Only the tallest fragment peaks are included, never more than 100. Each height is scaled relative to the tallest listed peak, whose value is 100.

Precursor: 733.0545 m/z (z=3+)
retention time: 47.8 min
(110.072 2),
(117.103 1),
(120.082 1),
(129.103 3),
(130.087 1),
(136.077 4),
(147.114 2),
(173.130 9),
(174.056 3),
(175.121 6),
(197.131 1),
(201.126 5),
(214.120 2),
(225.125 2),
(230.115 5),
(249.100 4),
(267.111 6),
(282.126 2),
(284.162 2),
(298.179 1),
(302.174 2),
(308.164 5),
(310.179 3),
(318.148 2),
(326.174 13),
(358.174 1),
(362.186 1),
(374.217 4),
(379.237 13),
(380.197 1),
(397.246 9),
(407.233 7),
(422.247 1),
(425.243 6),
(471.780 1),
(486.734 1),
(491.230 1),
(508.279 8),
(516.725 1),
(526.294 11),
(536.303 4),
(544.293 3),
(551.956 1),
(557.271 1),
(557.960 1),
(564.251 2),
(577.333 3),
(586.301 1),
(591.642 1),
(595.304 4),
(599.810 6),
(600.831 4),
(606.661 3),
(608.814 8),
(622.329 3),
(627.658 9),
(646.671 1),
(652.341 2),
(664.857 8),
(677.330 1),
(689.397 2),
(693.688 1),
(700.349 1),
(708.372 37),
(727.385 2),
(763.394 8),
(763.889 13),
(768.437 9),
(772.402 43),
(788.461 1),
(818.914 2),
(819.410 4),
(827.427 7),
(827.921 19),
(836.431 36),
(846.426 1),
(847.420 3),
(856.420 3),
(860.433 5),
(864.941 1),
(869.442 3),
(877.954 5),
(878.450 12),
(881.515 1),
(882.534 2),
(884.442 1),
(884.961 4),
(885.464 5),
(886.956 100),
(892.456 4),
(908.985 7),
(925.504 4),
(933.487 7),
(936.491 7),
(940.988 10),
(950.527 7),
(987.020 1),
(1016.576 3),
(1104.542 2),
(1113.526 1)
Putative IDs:
1. [Gln->pyro-Glu]-QLTVTQQSQEEVARVKEQL: very likely
Modified residues: cyclisation to pyroglutamate on the N-terminus
Molecular formula: C93H157N27O34
Monoisotopic mass: 2196.1386 Da
Mass error: +1.4 ppm
Matched intensity: 62%
Protein match: Huntingtin-interacting protein 1-related protein (HIP1R, O75146)
Protein positions: 474-492
Taxon: Homo sapiens
Order not shown by the fragments: Q1-L2, E11-L19
Matched peaks:
197.131	a2
225.125	b2
298.179	a3
308.164	b3-18
326.174	b3
358.174	internal TQQ
397.246	a4
407.233	b4-18
425.243	b4
508.279	b5-18
526.294	b5
536.303	y9^2+
600.831	y10^2+
664.857	y11^2+
708.372	y12^2+
727.385	precursor-17^3+
763.394	y13-18^2+
763.889	y13-17^2+
772.402	y13^2+
827.427	y14-18^2+
827.921	y14-17^2+
836.431	y14^2+
869.442	b8
877.954	y15-18^2+
878.450	y15-17^2+
886.956	y15^2+
936.491	y16^2+
987.020	y17^2+

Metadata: organism=Homo sapiens. The technique used to fragment the peptides was HCD.